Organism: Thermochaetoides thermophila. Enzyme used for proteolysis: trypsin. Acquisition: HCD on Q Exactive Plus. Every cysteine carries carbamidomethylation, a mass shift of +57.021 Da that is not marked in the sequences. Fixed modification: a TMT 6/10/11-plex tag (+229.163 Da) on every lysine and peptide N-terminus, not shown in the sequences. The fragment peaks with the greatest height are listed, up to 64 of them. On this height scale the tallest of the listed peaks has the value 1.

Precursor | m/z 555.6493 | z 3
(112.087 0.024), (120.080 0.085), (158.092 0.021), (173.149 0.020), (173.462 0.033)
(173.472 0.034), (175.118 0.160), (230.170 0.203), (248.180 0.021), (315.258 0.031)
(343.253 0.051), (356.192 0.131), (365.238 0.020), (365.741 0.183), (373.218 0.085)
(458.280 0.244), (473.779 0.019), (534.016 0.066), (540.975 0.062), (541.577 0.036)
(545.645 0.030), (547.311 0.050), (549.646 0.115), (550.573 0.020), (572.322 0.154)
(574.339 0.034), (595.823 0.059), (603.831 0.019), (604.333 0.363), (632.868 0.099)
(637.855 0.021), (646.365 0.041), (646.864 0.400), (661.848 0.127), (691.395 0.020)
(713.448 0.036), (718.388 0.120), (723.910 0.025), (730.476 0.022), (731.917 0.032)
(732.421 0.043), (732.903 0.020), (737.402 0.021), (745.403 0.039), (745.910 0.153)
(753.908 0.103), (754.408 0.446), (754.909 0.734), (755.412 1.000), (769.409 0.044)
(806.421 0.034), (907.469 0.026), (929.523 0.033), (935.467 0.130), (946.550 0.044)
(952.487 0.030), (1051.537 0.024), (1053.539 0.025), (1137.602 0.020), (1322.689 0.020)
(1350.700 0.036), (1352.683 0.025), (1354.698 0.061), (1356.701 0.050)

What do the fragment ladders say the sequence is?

The precursor's neutral mass is 1663.926 Da, given m/z 555.6493 and charge 3+.

The y-ion series, read from the C-terminus, with a start of 19.018 (water plus a proton):
y1 175.118: +156.100 = R
y3 373.218: +198.100 = a gap that may be P + T (this step gives no order)
y4 730.476: +357.258 = K(+229.16)
y6 946.550: +216.074 = a gap that may be D + T, or E + S (this step gives no order)
y? 1322.689: +376.139 = an open gap
Remaining mass between the last y ion and MH+: 342.24 = L/I with the terminal +229.16

Series: b; read from: N-terminus; start: a proton (1.007):
b1 343.253: +342.246 = L/I with the terminal +229.16
b2 458.280: +115.027 = D
b3 572.322: +114.042 = N
b5 806.421: +234.099 = a gap that may be A + Y, or F + S, or H + P (this step gives no order)
b6 935.467: +129.046 = E

Across the two ladders, b 572.322 to the complement of y 946.550: 147.07 = F
Across the two ladders, b 806.421 to the complement of y 946.550: 87.03 = S

Combined: LDNFSEK<gap 198.100>R. These steps give only the mass of each gap. Each L may be isoleucine.

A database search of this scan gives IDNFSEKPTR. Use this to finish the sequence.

- PT: calculated 198.100, observed 198.100
Total: 1663.930 Da calculated, 1663.926 Da from the precursor.

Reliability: high, 99%
Identified fragments: 175.118: y1, 373.218: y3, 730.476: y4, 365.741: y4++, 946.550: y6, 473.779: y6++, 547.311: y7++, 604.333: y8++, 1322.689: y9, 661.848: y9++, 343.253: b1, 458.280: b2, 572.322: b3, 806.421: b5, 935.467: b6, 646.864: b7++, 745.910: b9++, 158.092: y1-NH3, 356.192: y3-NH3, 713.448: y4-NH3, 929.523: y6-NH3, 595.823: y8-NH3++, 637.855: b7-H2O++, 737.402: b9-NH3++, 315.258: a1, 907.469: a6, 549.646: parent-H2O+++, 574.339: int. SEK, 112.087: Imm-R-NH3, 120.080: Imm-F, 230.170: cleaved tag